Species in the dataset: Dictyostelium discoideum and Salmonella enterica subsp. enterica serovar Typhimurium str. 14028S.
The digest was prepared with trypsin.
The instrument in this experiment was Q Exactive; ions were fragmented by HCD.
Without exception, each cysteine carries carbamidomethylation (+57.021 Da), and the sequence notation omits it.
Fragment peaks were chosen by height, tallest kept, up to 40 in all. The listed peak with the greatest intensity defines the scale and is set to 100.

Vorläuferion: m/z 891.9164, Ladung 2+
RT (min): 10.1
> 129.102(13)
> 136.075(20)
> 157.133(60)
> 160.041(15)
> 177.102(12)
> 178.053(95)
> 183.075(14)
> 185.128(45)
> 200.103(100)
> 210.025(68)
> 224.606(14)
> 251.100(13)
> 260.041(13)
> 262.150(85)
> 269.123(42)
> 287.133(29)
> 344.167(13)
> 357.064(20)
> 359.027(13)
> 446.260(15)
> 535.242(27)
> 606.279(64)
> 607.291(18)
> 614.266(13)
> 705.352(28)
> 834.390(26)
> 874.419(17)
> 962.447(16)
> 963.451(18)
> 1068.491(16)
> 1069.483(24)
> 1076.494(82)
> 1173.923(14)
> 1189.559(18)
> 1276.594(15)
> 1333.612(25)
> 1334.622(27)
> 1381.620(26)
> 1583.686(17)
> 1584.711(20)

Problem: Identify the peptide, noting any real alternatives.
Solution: AQSYGSINQEVATGDSR (confidence 99%)

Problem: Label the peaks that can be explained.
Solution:
262.150	y2
535.242	y5
606.279	y6
705.352	y7
834.390	y8
962.447	y9
1076.494	y10
1189.559	y11
1276.594	y12
1333.612	y13
200.103	b2
287.133	b3
183.075	b2-NH3
269.123	b3-H2O
251.100	internal SY
136.075	imm Y
963.451	y9+i
1334.622	y13+i

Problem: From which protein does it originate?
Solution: Major facilitator superfamily (MFS) profile domain-containing protein (DDB_G0279943, Q54W37, Dictyostelium discoideum), residues 247 to 263.

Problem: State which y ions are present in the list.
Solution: y2, y5, y6, y7, y8, y9, y10, y11, y12 and y13.